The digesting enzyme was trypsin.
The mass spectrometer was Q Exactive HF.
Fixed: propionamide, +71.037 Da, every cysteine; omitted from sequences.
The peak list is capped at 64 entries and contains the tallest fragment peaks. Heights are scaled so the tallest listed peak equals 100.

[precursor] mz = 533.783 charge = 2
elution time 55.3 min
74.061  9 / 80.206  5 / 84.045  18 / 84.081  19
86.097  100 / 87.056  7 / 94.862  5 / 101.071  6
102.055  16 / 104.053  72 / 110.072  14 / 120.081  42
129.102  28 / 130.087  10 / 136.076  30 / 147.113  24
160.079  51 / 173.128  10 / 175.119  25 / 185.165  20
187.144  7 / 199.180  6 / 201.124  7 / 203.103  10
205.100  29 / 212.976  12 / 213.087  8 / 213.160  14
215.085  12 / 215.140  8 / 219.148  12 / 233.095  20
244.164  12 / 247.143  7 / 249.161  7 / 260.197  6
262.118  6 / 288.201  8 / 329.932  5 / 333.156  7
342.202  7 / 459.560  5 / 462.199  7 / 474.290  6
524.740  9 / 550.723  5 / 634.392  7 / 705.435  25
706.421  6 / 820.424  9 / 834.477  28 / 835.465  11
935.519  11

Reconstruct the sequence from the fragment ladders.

Taking the precursor at m/z 533.783 with its charge of 2+, we get a neutral mass of 1065.551 Da.

y ladder (C-terminus first), start = water + proton (19.018):
y1 147.113: +128.095 = K
y2 260.197: +113.084 = L/I
y? 634.392: +374.195 = residues left unassigned
y? 705.435: +71.043 = A
y? 834.477: +129.042 = E
y? 935.519: +101.042 = T
From the final y ion to the whole peptide (MH+): 131.04 = M

From these steps alone: MTEA[374.195]LK. I and L are not distinguished.

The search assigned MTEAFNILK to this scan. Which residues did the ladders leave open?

374.195 = FNI (calculated 374.195)
The peptide's calculated mass is 1065.553 Da.

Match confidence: 99%
Fragment assignments: 86.097 imm L/I, 104.053 imm M, 120.081 imm F, 205.100 a2, 129.102 y1-H2O, 834.477 y7, 705.435 y6, 147.113 y1, 233.095 b2, 84.081 imm K-NH3, 84.045 imm E-H2O, 102.055 imm E, 244.164 y4++, 215.085 b2-H2O, 935.519 y8, 130.087 y1-NH3, 74.061 imm T, 333.156 int. AFN, 462.199 int. EAFN, 634.392 y5, 87.056 imm N, 262.118 int. FN, 260.197 y2